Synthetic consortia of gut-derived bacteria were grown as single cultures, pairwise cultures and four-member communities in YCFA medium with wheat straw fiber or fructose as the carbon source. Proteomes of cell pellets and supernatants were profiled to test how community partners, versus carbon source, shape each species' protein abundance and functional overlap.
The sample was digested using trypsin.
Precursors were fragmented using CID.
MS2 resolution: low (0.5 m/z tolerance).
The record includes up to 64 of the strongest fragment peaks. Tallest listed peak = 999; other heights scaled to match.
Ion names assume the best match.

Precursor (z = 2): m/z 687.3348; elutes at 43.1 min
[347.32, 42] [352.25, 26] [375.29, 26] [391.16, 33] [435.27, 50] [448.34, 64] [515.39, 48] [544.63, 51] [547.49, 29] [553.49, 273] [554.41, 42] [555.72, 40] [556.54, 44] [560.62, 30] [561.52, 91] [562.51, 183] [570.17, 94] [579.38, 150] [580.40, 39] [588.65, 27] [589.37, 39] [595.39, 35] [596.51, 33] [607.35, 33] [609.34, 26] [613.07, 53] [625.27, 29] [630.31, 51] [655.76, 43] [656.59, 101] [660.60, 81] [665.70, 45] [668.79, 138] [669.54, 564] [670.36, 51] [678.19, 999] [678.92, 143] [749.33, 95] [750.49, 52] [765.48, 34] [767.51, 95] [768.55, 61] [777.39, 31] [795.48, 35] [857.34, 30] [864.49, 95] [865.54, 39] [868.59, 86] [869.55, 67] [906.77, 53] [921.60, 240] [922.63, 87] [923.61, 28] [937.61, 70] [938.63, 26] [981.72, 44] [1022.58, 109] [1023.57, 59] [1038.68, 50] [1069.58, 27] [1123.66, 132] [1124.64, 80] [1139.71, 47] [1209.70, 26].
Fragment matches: 347.32 is y3 +SIK, 448.34 is y4 +T, 595.39 is y5 +M[Oxidation], 765.48 is y7 +GI, 937.61 is y9 +GD, 570.17 is y11²⁺ +TT, 609.34 is b6, 561.52 is y11-H2O²⁺, 678.19 is precursor-H2O²⁺, 938.63 is y9 isotope
Best candidate: YATTGDGIM[Oxidation]TSIK [0.98]
Formula: C58H96N14O22S
Precursor mass error: +0.4 ppm
Intensity explained: 26%
Bond coverage: 6 of 12
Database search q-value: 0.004
Source protein: Phosphoglucosamine mutase (glmM, A0A1M6FJV8)
Location: 348-360
Organism: Butyrivibrio fibrisolvens
Neutral mass: 1372.655 Da
Order not shown by the fragments: Y1-A2, G5-D6, G7-I8, S11-K13